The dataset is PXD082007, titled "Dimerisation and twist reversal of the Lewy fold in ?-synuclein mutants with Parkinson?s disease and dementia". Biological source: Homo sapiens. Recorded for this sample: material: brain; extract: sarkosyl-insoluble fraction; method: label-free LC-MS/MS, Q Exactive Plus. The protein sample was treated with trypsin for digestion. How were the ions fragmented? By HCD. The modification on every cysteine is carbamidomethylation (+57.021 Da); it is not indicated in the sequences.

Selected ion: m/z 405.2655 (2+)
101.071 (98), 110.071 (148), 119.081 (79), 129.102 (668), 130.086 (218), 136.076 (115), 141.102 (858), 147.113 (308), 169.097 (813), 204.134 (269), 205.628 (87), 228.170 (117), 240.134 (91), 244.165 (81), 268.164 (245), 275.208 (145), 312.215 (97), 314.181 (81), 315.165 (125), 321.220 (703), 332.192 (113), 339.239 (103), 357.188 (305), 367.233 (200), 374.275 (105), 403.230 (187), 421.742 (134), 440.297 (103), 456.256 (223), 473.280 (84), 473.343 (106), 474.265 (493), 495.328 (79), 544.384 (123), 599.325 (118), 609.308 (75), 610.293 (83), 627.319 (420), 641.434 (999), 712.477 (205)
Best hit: PAPAVVKK
Confidence in the match: 0.99
Modified residues: none
Chemical formula: C38H68N10O9
Theoretical neutral mass: 808.5171 Da
Precursor error: -0.8 ppm
Bond coverage: 7 of 7
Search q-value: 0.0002
Protein match: Large ribosomal subunit protein eL8 (RPL7A, P62424)
Position in protein: 14-21
Organism: Homo sapiens
Observed mass: 808.516 Da
Specificity: one end was not made by the enzyme
Annotation:
641.434	y6
141.102	a2
169.097	b2
321.220	y6++
129.102	y1-H2O
147.113	y1
268.164	PAV internal
130.086	y1-NH3
712.477	y7
367.233	PAVV internal
275.208	y2
544.384	y5
228.170	VK internal
473.343	y4
374.275	y3
240.134	APA internal
495.328	PAVVK internal